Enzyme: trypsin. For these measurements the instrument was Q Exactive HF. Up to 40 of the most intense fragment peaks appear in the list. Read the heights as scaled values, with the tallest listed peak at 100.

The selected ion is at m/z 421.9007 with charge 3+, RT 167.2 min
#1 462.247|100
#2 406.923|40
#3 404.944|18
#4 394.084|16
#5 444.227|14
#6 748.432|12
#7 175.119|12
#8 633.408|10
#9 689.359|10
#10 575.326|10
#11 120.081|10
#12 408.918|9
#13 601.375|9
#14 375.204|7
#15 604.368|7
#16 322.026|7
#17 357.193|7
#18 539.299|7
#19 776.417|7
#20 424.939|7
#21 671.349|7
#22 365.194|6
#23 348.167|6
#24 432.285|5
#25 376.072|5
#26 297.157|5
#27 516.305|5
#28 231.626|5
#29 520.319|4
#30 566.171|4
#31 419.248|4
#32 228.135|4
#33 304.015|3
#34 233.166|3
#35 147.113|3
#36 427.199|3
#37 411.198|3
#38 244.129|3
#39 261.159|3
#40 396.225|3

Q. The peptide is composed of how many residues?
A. The peptide has 10 residues.

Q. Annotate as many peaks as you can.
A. 120.081 imm F | 175.119 y_1+ | 228.135 b_2+ | 231.626 y_3++ | 233.166 internal FI-CO | 261.159 internal FI | 348.167 y_2-NH3+ | 357.193 b_3-H2O+ | 365.194 y_2+ | 375.204 b_3+ | 462.247 y_3+ | 575.326 b_5+ | 671.349 b_6-H2O+ | 689.359 b_6+ | 776.417 y_6+

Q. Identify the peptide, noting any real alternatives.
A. QVFISNLPW(+3.99)R (fairly confident)

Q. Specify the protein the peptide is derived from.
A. Gbp1p protein, putative (BN1205_072100, B9PLQ7, Toxoplasma gondii), residues 216 to 225.

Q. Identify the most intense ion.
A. Peak at m/z 462.247, assigned y_3+: the last 3 residues (PWR), charge 1+.

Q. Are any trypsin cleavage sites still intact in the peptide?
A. Missed cleavages: none.